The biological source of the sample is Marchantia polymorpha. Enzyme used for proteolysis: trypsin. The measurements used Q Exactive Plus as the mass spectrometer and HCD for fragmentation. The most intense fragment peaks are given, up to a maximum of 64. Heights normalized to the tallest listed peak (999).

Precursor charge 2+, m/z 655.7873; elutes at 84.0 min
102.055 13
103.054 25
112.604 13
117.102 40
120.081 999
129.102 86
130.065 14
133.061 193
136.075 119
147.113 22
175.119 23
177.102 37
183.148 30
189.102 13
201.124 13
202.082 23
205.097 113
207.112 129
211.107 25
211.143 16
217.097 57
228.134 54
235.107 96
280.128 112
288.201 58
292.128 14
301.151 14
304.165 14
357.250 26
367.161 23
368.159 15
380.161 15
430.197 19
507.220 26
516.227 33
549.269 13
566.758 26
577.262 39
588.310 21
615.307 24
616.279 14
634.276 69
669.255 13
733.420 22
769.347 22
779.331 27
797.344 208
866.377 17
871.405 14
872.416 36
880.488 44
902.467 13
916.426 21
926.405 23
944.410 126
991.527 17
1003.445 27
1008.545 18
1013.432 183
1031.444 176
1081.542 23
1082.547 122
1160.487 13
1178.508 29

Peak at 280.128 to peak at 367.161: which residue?
A residue mass of 87.032, that of serine (S), matches the observed gap of 87.033.

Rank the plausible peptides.
KGDEFGYFSFGG
Estimated confidence: 99%
Not ruled out: -

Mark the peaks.
y2 133.061
y3 280.128
y4 367.161
b3 301.151
b4 430.197
b5 577.262
b6 634.276
b7 797.344
b8 944.410
b9 1031.444
b9++ 516.227
b10 1178.508
b6-H2O 616.279
b7-H2O 779.331
b8-H2O 926.405
b9-H2O 1013.432
b9-H2O++ 507.220
a5 549.269
a7 769.347
a9 1003.445
int FG-CO 177.102
int FG 205.097
int FS-CO 207.112
int FS-H2O 217.097
int FS 235.107
int SFG 292.128
int FGY 368.159
imm(E) 102.055
imm(F) 120.081
imm(Y) 136.075

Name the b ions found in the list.
b3, b4, b5, b6, b7, b8, b9 and b10.

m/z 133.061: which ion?
m/z 133.061 is assigned as y2, that is, the last 2 residues (GG), charge 1+.